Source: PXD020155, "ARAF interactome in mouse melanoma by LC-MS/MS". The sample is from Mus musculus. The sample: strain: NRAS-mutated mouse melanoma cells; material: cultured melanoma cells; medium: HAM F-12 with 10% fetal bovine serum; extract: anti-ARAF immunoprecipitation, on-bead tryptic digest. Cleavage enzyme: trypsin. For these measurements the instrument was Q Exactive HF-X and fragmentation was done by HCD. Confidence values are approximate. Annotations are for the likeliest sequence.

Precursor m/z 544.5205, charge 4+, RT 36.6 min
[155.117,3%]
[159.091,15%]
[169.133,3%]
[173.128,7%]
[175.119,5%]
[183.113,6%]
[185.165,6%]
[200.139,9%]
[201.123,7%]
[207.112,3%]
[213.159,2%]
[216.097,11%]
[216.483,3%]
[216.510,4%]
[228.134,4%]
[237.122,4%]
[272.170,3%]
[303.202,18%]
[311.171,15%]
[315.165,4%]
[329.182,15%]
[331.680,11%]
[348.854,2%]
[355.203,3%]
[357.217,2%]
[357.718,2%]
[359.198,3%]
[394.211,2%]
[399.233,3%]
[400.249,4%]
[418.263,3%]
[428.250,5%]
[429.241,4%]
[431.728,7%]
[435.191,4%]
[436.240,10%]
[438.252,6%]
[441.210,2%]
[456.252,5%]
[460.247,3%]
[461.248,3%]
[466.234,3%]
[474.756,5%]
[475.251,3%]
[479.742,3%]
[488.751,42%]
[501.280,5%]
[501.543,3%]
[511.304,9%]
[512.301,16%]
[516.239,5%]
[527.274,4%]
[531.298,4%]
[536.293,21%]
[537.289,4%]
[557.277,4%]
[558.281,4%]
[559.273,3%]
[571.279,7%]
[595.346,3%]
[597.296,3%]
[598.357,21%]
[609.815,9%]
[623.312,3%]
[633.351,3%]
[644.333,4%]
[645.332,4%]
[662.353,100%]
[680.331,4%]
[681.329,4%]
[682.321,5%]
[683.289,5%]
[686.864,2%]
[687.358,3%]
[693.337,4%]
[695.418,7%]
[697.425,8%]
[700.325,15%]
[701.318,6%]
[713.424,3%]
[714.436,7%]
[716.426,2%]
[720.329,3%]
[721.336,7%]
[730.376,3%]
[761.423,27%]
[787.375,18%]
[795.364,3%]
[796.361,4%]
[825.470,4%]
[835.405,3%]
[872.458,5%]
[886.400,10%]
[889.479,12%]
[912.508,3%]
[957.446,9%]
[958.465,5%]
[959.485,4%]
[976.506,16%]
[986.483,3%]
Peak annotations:
355.20: y(3)
456.25: y(4)
571.28: y(5)
700.33: y(6)
886.40: y(7)
957.45: y(8)
721.34: y(13)²⁺
399.23: b(3)
536.29: b(4)
633.35: b(5)
431.73: b(8)²⁺
976.51: b(9)
488.75: b(9)²⁺
609.82: b(11)²⁺
645.33: b(12)²⁺
200.14: y(2)-H2O
201.12: y(2)-NH3
438.25: y(4)-H2O
682.32: y(6)-H2O
683.29: y(6)-NH3
435.19: y(7)-NH3²⁺
394.21: b(7)-H2O²⁺
959.49: b(9)-NH3
479.74: b(9)-H2O²⁺
441.21: PTAGN internal
159.09: imm(W)
Possible identities:
- RIEHPTAGNIEAWEDTHAK [almost certain, 99%]
Theoretical neutral mass: 2174.0505 Da
Error: +1.1 ppm
Measured neutral mass: 2174.053 Da
Order not fixed by the main ion series: R1-E3, A7-G8, I10-E11, H17-K19